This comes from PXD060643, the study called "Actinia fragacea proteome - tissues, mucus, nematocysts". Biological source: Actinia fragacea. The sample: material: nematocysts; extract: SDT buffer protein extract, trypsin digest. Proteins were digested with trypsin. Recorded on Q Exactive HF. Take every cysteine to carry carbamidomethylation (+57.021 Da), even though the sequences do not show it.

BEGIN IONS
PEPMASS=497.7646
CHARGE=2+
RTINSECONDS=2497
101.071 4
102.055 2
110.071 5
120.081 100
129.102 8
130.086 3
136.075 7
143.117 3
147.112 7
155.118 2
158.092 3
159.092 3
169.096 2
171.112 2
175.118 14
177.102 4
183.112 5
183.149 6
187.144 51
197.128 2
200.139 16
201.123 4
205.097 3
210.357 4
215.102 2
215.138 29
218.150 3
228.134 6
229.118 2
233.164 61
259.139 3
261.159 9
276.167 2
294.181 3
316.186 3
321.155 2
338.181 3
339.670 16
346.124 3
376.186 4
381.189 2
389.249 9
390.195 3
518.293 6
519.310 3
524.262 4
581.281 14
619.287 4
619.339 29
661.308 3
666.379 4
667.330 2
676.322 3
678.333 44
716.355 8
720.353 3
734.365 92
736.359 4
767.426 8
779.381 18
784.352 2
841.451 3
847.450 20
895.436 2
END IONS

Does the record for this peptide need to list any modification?
No modification to report.

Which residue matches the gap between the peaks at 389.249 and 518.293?
The peaks are 129.044 apart, matching glutamate (E) with residue mass 129.043.

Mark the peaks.
102.06 immonium E, 120.08 immonium F, 158.09 y1-NH3, 175.12 y1, 187.14 internal LT-CO, 197.13 internal LT-H2O, 201.12 internal LD-CO, 215.14 internal LT, 229.12 internal LD, 233.16 a2, 259.14 y2-NH3, 261.16 b2, 276.17 y2, 346.12 internal DTE, 376.19 b3, 389.25 y3, 518.29 y4, 619.34 y5, 716.36 y6-H2O, 734.37 y6, 847.45 y7

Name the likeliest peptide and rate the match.
FLDTELTR
Certainty: very high

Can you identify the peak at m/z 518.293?
The ion observed at m/z 518.293 is y4. It represents the last 4 residues (ELTR), charge 1+.

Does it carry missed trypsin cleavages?
No site was missed.

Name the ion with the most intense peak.
You are looking at immonium F at m/z 120.081, which corresponds to the immonium ion of phenylalanine.